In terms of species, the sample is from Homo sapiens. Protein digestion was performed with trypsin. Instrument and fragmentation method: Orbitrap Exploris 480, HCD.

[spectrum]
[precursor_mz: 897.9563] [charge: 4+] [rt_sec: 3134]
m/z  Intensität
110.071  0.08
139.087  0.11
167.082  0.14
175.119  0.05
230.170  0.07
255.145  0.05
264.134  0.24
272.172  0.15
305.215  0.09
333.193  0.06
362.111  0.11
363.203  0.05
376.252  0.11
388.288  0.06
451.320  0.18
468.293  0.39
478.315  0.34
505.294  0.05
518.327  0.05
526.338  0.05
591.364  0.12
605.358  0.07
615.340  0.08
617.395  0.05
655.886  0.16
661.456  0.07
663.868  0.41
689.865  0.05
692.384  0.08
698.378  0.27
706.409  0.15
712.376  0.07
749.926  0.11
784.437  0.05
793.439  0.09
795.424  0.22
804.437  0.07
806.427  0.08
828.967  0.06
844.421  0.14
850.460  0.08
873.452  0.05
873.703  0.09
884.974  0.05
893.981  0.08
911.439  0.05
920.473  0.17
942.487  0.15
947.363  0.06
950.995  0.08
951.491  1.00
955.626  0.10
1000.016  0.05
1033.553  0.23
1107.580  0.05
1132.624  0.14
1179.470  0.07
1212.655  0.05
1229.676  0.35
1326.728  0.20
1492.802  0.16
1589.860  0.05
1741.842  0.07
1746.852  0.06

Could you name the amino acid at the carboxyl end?
Residue: arginine (R).

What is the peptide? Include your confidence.
[+304.2071]-AFK[+304.2071]PEETSSNSDPPS[+79.9663]PPVLNNSHPVPR - 99%

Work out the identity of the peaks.
175.119 = y(1); 272.172 = y(2); 468.293 = y(4); 605.358 = y(5); 692.384 = y(6); 806.427 = y(7); 920.473 = y(8); 1033.553 = y(9); 1132.624 = y(10); 1229.676 = y(11); 615.340 = y(11)++; 1326.728 = y(12); 663.868 = y(12)++; 844.421 = y(15)++; 376.252 = b(1); 955.626 = b(3); 478.315 = b(3)++; 591.364 = b(5)++; 655.886 = b(6)++; 706.409 = b(7)++; 749.926 = b(8)++; 793.439 = b(9)++; 850.460 = b(10)++; 893.981 = b(11)++; 951.491 = b(12)++; 1000.016 = b(13)++; 255.145 = y(2)-NH3; 1212.655 = y(11)-NH3; 698.378 = y(13)-H3PO4++; 1492.802 = y(14)-H3PO4; 1589.860 = y(15)-H3PO4; 795.424 = y(15)-H3PO4++; 518.327 = b(4)-NH3++; 784.437 = b(9)-H2O++; 884.974 = b(11)-H2O++; 942.487 = b(12)-H2O++; 362.111 = internal PPS[+79.9663]; 110.071 = Imm-H; 305.215 = cleaved tag

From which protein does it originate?
Zinc finger C3H1 domain-containing protein (ZFC3H1, O60293), residues 641 to 667.